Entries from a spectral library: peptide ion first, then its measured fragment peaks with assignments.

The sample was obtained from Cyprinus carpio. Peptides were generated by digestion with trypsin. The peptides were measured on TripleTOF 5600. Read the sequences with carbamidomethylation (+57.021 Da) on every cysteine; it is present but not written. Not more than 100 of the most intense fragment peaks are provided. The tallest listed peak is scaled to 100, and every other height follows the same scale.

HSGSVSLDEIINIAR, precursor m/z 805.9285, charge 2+
110.0722 : 48 [H immonium];
111.0922 : 9;
115.0863 : 9;
147.1112 : 9;
175.1160 : 9 [y_1];
195.0777 : 9;
197.1025 : 14 [a_2];
199.0771 : 9;
201.1225 : 9 [internal SL];
208.0737 : 14;
225.0993 : 68 [b_2];
314.1572 : 9;
338.1537 : 10;
351.1395 : 19 [b_4-H2O];
358.1646 : 14;
359.2524 : 9;
385.2092 : 9;
411.1613 : 9;
414.1792 : 10;
450.2121 : 14 [b_5-H2O];
473.2953 : 14;
529.3124 : 14;
537.2472 : 24 [b_6-H2O];
554.2568 : 9;
668.3521 : 9;
672.3868 : 9;
699.4478 : 19 [y_6];
721.3393 : 33;
731.3646 : 9;
778.4040 : 14;
786.4612 : 19;
796.9281 : 48 [precursor-H2O 2+];
808.3984 : 9;
828.4919 : 39 [y_7];
899.4454 : 10;
925.4905 : 14;
943.5284 : 29 [y_8];
955.4444 : 14;
980.5335 : 24;
982.4336 : 14;
1023.4944 : 9;
1025.5529 : 9;
1036.5057 : 9;
1052.5277 : 20;
1055.4614 : 14;
1125.5941 : 24;
1143.6469 : 64 [y_10];
1162.5676 : 9;
1171.5170 : 9;
1182.5057 : 9;
1242.6232 : 9;
1242.6897 : 14 [y_11];
1276.6134 : 9;
1279.7261 : 9;
1329.7205 : 24 [y_12];
1330.5886 : 9;
1365.7506 : 14;
1368.7728 : 9 [y_13-H2O];
1386.7694 : 100 [y_13];
1455.7081 : 5;
1455.7729 : 5 [y_14-H2O];
1473.7823 : 74 [y_14];
1473.9414 : 5;
1483.7034 : 9;
1628.7777 : 9;
1784.8469 : 5
Confidence: very strong, 99%

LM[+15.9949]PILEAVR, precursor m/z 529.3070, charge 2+
102.0538 : 3 [E immonium];
120.0805 : 5;
129.1047 : 4;
136.0767 : 3;
175.1155 : 3 [y_1];
180.1012 : 18;
199.1789 : 3 [internal IL-CO];
201.1237 : 3;
211.1484 : 5;
227.1740 : 5 [internal IL];
244.1001 : 5;
261.1247 : 5 [b_2];
274.1225 : 2;
291.1607 : 2;
315.1569 : 2;
342.1813 : 2;
345.2248 : 3 [y_3];
399.2479 : 4 [y_7 2+];
424.2171 : 2;
474.2651 : 5 [y_4];
480.2664 : 3;
497.3130 : 2;
584.3320 : 2;
587.2745 : 2;
587.3538 : 9 [y_5];
605.2936 : 3;
623.3857 : 3;
627.3384 : 2;
652.3191 : 3;
670.8522 : 2;
680.3506 : 3;
700.4321 : 8 [y_6];
718.3646 : 2;
732.3938 : 2;
742.3804 : 2;
745.4210 : 3;
763.4388 : 3;
773.3634 : 2;
780.4582 : 3 [y_7-NH3];
785.4049 : 2;
789.4225 : 2;
797.4870 : 100 [y_7];
831.4565 : 5;
841.4178 : 1;
855.4272 : 2;
873.5142 : 2;
886.4634 : 1;
906.4119 : 1;
909.4417 : 2;
909.5048 : 1;
919.4762 : 1;
926.4186 : 1;
926.4836 : 1;
1006.4949 : 2;
1022.4877 : 1;
1101.6338 : 2;
1120.5681 : 1;
1166.6455 : 1;
1199.6433 : 1
Confidence: very strong, 99%